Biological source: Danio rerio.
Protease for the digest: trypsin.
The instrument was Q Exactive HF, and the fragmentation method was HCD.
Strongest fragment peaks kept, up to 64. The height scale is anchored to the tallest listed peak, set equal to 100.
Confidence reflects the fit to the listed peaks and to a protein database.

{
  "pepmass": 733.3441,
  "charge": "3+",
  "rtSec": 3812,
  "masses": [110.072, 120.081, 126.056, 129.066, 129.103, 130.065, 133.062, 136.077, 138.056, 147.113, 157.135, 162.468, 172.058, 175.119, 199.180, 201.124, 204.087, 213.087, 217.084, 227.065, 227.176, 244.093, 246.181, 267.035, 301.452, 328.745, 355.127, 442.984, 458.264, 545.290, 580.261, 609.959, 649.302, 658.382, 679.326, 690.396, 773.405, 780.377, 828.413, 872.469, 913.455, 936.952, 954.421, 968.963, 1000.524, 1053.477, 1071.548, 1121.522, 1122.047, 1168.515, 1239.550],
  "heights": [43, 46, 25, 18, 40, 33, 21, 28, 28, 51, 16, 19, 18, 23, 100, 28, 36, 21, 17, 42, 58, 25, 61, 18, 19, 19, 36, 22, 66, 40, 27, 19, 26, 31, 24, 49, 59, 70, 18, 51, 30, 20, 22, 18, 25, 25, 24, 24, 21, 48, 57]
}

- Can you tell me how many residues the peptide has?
  Number of residues: 19.

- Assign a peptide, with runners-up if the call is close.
  EDQGNM[Oxidation]WHLAQVDLSPDVK (confident, 99%)

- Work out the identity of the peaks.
    110.07 imm(H)
  129.10 y1-H2O
  147.11 y1
  217.08 a2
  227.07 b2-H2O
  246.18 y2
  355.13 b3-H2O
  458.26 y4
  545.29 y5
  658.38 y6
  773.41 y7
  872.47 y8
  913.46 y16^2
  968.96 y17-NH3^2
  1000.52 y9
  1071.55 y10

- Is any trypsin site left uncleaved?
  Missed sites: 0.